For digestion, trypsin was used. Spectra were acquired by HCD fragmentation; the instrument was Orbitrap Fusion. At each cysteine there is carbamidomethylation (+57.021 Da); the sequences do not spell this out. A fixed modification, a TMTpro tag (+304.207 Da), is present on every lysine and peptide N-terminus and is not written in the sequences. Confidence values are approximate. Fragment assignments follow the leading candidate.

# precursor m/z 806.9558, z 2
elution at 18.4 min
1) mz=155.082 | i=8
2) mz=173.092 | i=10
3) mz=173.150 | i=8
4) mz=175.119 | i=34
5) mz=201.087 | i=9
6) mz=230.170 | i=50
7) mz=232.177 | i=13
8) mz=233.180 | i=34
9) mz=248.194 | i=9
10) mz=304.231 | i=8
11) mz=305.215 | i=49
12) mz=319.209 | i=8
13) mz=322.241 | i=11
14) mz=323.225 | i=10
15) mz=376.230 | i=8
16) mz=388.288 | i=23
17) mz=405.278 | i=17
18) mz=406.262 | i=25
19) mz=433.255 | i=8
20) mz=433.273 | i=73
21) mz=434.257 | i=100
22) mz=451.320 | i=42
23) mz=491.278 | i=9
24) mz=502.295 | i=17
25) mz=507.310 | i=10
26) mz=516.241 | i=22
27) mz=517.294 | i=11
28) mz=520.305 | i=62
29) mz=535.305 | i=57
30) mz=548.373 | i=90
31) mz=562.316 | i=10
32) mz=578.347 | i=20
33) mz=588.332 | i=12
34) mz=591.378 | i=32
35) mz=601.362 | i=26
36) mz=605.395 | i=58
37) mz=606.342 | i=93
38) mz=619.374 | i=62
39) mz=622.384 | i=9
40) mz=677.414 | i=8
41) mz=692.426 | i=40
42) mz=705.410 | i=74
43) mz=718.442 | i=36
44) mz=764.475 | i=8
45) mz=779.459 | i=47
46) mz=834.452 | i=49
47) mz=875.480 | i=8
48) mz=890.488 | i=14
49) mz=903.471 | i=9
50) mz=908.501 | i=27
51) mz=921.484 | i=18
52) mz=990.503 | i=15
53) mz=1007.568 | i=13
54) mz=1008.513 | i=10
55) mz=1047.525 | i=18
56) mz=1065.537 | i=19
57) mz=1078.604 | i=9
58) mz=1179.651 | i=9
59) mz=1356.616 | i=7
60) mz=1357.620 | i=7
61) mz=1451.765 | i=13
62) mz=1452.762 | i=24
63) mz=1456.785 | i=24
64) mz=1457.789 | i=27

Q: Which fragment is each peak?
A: 451.320 [y(1) +K], 548.373 [y(2) +P], 605.395 [y(3) +G], 692.426 [y(4) +S], 779.459 [y(5) +S], 908.501 [y(6) +E], 1007.568 [y(7) +V], 1078.604 [y(8) +A], 1179.651 [y(9) +T], 434.257 [b(1) +E], 535.305 [b(2) +T], 606.342 [b(3) +A], 705.410 [b(4) +V], 834.452 [b(5) +E], 921.484 [b(6) +S], 1008.513 [b(7) +S], 1065.537 [b(8) +G], 890.488 [y(6)-H2O], 517.294 [b(2)-H2O], 588.332 [b(3)-H2O], 903.471 [b(6)-H2O], 990.503 [b(7)-H2O], 1047.525 [b(8)-H2O], 406.262 [a(1)], 507.310 [a(2)], 578.347 [a(3)], 677.414 [a(4)], 155.082 [internal-GP], 173.092 [internal-TA], 305.215 [cleaved tag]

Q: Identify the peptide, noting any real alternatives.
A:
  ETAVESSGPK | 0.99

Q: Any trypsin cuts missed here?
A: There are none.

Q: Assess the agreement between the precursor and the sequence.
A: The deviation from the calculated m/z of 806.9555 is +0.3 ppm.